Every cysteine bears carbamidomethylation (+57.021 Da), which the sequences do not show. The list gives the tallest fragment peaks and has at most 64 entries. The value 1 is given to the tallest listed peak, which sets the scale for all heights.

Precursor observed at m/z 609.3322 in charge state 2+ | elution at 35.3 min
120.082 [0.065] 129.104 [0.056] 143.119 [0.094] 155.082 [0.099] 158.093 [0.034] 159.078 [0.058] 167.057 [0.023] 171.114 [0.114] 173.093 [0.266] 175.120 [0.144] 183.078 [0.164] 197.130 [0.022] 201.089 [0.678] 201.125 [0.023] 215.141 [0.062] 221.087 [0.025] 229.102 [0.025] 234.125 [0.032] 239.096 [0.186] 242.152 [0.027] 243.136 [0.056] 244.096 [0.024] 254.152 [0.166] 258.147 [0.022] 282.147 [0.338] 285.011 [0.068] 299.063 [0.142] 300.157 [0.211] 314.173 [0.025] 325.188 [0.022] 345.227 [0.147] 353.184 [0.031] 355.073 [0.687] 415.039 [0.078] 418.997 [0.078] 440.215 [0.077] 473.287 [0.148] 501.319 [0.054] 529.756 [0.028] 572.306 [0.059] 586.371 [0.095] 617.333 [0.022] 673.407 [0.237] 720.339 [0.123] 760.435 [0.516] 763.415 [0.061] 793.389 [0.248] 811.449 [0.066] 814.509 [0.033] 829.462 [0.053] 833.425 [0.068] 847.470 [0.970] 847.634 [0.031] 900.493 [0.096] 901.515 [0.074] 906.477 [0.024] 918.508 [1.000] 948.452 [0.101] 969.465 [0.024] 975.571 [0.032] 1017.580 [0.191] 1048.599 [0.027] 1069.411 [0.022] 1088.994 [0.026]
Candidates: {"EAVASSSLQGLR": "99%"}
PTMs: none
Formula: C50H88N16O19
Intensity explained: 65%
Taxon: Homo sapiens
Observed mass: 1216.650 Da
Stretches of unproven order: E1-A2, G10-L11
Fragment ions:
120.082 [0.065](?) 129.104 [0.056](?) 143.119 [0.094](internal AV-CO) 155.082 [0.099](?) 158.093 [0.034](y(1)-NH3) 159.078 [0.058](internal AS) 167.057 [0.023](?) 171.114 [0.114](internal AV) 173.093 [0.266](a(2)) 175.120 [0.144](y(1)) 183.078 [0.164](b(2)-H2O) 197.130 [0.022](?) 201.089 [0.678](b(2)) 201.125 [0.023](internal SL) 215.141 [0.062](?) 221.087 [0.025](?) 229.102 [0.025](?) 234.125 [0.032](?) 239.096 [0.186](?) 242.152 [0.027](internal LQ) 243.136 [0.056](?) 244.096 [0.024](?) 254.152 [0.166](?) 258.147 [0.022](internal VAS) 282.147 [0.338](b(3)-H2O) 285.011 [0.068](?) 299.063 [0.142](?) 300.157 [0.211](b(3)) 314.173 [0.025](?) 325.188 [0.022](?) 345.227 [0.147](y(3)) 353.184 [0.031](b(4)-H2O) 355.073 [0.687](?) 415.039 [0.078](?) 418.997 [0.078](?) 440.215 [0.077](b(5)-H2O) 473.287 [0.148](y(4)) 501.319 [0.054](?) 529.756 [0.028](?) 572.306 [0.059](?) 586.371 [0.095](y(5)) 617.333 [0.022](?) 673.407 [0.237](y(6)) 720.339 [0.123](?) 760.435 [0.516](y(7)) 763.415 [0.061](?) 793.389 [0.248](?) 811.449 [0.066](?) 814.509 [0.033](?) 829.462 [0.053](y(8)-H2O) 833.425 [0.068](?) 847.470 [0.970](y(8)) 847.634 [0.031](?) 900.493 [0.096](y(9)-H2O) 901.515 [0.074](?) 906.477 [0.024](?) 918.508 [1.000](y(9)) 948.452 [0.101](?) 969.465 [0.024](?) 975.571 [0.032](?) 1017.580 [0.191](y(10)) 1048.599 [0.027](?) 1069.411 [0.022](?) 1088.994 [0.026](?)

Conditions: In terms of species, the sample is from Homo sapiens. How were the ions fragmented? By HCD.